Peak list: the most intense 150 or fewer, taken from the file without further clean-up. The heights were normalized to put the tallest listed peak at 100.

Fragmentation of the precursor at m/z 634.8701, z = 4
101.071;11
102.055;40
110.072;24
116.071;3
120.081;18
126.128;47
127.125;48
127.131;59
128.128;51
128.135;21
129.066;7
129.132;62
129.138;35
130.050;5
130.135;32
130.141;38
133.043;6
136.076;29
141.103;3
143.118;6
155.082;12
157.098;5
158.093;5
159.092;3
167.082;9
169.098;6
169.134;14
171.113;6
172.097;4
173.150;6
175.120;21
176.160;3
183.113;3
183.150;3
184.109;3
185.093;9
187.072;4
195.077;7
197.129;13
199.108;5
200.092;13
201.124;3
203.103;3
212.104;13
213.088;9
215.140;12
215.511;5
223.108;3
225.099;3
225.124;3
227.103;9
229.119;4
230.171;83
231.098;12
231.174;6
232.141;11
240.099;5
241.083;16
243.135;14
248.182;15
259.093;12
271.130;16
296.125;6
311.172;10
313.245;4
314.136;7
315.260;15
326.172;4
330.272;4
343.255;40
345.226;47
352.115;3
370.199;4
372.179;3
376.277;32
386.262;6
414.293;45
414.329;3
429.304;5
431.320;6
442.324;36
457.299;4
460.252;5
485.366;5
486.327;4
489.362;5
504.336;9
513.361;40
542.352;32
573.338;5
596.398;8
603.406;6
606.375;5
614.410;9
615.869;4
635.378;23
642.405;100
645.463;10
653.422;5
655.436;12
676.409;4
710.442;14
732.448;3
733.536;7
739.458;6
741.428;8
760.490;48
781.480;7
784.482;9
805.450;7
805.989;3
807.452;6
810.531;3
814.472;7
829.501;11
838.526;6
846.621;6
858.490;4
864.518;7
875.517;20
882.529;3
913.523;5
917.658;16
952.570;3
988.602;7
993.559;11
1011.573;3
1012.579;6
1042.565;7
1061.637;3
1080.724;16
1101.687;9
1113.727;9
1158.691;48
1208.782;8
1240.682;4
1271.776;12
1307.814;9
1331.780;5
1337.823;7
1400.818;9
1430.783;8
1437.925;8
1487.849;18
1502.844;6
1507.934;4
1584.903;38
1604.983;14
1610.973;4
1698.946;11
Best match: [TMT6plex]-IAVEPVNPSELPK[TMT6plex]MLDGLR
Confidence: near certain, 99%
Close rivals: none in contention
Precursor error: +0.5 ppm
Matched intensity: 52%
Bonds covered: 16 of 18
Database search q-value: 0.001
From protein: 116 kDa U5 small nuclear ribonucleoprotein component (EFTUD2, Q15029)
Protein positions: 590-608
Precursor neutral mass: 2535.451 Da
Residues the ladder does not order: K13-M14, G17-L18
Matched peaks: Imm-E = 102.055 | reporter ion = 126.128 | reporter ion = 127.125 | reporter ion = 127.131 | reporter ion = 128.128 | reporter ion = 128.135 | reporter ion = 129.132 | reporter ion = 129.138 | reporter ion = 130.135 | reporter ion = 130.141 | y1-NH3 = 158.093 | y1 = 175.120 | cleaved tag = 230.171 | cleaved tag isotope = 231.174 | PSE-H2O internal = 296.125 | PVN internal = 311.172 | PSE internal = 314.136 | a1 = 315.260 | VEP internal = 326.172 | b1 = 343.255 | y3 = 345.226 | b2 = 414.293 | y4 = 460.252 | a3 = 485.366 | b3 = 513.361 | y5 = 573.338 | a4 = 614.410 | b4 = 642.405 | b5 = 739.458 | a6 = 810.531 | PK[TMT6plex]MLD internal = 814.472 | b6 = 838.526 | b7 = 952.570 | y7 = 1061.637 | y8 = 1158.691 | y9 = 1271.776 | y10 = 1400.818 | y11 = 1487.849 | y12 = 1584.903 | y13 = 1698.946

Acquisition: The sample was prepared from Homo sapiens. Sample conditions: strain: iPSC line with NKX2-1 GFP and SFTPC tdTomato reporters; material: iPSC-derived alveolar epithelial type 2 cells; genotype: doxycycline-inducible KRAS G12D in AAVS1; extract: whole proteome; tmt mix: doxycycline vs vehicle. Digestion was done with trypsin. Analysis was carried out on Q Exactive HF-X. Note that fragments of known charge are reported as if singly charged.